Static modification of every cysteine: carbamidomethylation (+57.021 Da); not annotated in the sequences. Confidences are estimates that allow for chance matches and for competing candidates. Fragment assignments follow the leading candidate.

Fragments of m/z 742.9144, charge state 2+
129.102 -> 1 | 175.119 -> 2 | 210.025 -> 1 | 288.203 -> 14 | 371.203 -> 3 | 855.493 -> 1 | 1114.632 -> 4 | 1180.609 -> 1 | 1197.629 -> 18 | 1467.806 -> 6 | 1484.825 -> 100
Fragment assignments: 175.12 (y1 +R) | 288.20 (y2 +I) | 855.49 (y7) | 1114.63 (y9 +MK) | 371.20 (b3 +RVD) | 1197.63 (b10) | 1180.61 (b10-NH3) | 1484.83 (prec)
Assignment: RVDMKPLLEDIR (confidence 0.90)
Modified residues: none | Elemental formula: C64H113N19O19S | Calculated mass: 1483.8181 Da | Error: -2.6 ppm | Backbone bonds with an ion: 4 of 11 | From protein: WH2 motif domain containing protein (ACA1_127630, L8GE17) | Organism: Acanthamoeba castellanii | Observed mass: 1483.814 Da

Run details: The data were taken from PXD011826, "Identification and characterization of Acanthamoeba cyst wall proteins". Organism(s): Acanthamoeba castellanii str. Neff. Sample details: strain: Neff; material: purified mature cyst walls. Protease: trypsin.